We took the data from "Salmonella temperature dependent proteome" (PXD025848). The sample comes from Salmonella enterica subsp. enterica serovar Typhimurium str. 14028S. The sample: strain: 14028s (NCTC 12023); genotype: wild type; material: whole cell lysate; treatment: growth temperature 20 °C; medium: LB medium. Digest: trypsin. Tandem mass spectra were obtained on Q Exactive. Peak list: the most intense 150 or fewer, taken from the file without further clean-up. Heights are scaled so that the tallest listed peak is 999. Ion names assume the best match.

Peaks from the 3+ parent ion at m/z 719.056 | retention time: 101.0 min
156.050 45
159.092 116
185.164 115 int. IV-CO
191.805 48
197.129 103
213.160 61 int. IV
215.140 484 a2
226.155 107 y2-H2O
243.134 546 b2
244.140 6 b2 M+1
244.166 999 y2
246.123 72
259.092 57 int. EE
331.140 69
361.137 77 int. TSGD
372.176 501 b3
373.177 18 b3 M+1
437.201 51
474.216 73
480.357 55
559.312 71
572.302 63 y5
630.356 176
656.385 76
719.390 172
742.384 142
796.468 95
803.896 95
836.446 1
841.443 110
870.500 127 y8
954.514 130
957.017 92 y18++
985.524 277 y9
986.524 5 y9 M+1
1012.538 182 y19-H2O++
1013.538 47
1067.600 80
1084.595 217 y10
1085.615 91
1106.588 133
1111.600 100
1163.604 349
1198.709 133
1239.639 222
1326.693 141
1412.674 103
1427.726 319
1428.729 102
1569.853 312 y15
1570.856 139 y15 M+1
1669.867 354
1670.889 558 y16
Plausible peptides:
1. LEEITSGDLIVDGLKVNDPK (90%)
PTMs: none; Calculated mass: 2154.1420 Da; Measured neutral mass: 2154.146 Da
Likely interfering peptide: SWGAEYIAADVVR, charge 2, m/z 718.86; its peaks: 331.140 = b3; 630.356 = y6; 1106.588 = y10; 1163.604 = y11